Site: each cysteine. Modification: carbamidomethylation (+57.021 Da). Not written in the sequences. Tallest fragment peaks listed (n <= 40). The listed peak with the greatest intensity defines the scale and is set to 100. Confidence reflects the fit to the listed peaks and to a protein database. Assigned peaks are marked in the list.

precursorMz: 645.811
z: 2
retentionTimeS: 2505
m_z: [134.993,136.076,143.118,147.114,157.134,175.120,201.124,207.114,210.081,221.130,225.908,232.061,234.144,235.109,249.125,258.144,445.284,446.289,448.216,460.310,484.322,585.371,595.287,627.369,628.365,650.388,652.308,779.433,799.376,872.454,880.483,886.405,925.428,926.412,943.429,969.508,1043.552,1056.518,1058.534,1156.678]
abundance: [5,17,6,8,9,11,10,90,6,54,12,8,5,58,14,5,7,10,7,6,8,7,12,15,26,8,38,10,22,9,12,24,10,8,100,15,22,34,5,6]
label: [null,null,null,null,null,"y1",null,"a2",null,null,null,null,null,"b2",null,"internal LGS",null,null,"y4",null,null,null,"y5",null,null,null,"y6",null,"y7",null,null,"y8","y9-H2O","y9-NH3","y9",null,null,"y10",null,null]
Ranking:
1. SFLGSFGFSGER, 99%
Formula: C59H83N15O18 | Bond coverage: 8 of 11 | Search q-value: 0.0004 | Neutral mass: 1289.607 Da

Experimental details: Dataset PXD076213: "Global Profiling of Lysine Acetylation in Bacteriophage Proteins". Protease for the digest: trypsin. The spectra come from Q Exactive HF, and fragmentation was by HCD.